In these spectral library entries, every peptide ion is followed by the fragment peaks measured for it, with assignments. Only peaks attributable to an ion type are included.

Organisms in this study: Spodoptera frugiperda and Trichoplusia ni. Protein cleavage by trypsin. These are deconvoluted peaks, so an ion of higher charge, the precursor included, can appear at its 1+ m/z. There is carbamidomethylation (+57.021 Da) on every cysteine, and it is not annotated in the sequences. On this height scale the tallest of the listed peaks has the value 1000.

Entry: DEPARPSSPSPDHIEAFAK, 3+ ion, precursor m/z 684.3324
- 120.081;30 imm F
- 129.102;82 y1-18
- 130.086;65 y1-17
- 147.113;115 y1
- 185.092;11 internal-PS
- 200.138;13 y2-18
- 217.082;204 a2
- 218.150;58 y2
- 245.077;84 b2
- 314.172;11 internal-IEA
- 325.200;21 internal-PAR
- 350.147;27 internal-PDH
- 365.220;38 y3
- 436.256;51 y4
- 465.733;14 y8^2
- 505.259;23 y9-18^2
- 547.287;12 y5-18
- 565.293;130 y5
- 569.271;33 b5
- 592.271;12 internal-PDHIE
- 663.308;34 internal-PDHIEA
- 678.373;117 y6
- 725.356;11 a7
- 743.859;14 b14^2
- 753.361;11 b7
- 808.374;195 b15^2
- 815.442;220 y7
- 822.376;62 b8-18
- 834.882;11 b16-18^2
- 840.386;212 b8
- 894.952;28 y17-18^2
- 895.444;34 y17-17^2
- 930.468;74 y8
- 996.470;54 a10
- 1006.471;31 b10-18
- 1007.458;33 b10-17
- 1024.471;276 b10
- 1027.521;463 y9
- 1114.557;74 y10
- 1121.509;12 b11
- 1211.606;38 y11
- 1236.537;93 b12
- 1373.615;195 b13
- 1482.724;20 y14
- 1686.769;252 b16
- 1806.913;1000 y17
- 1833.847;61 b17
- 1904.870;45 b18
- 1918.960;44 y18-17
- 1935.962;24 y18
- 2050.985;753 parent
ID confidence: 99%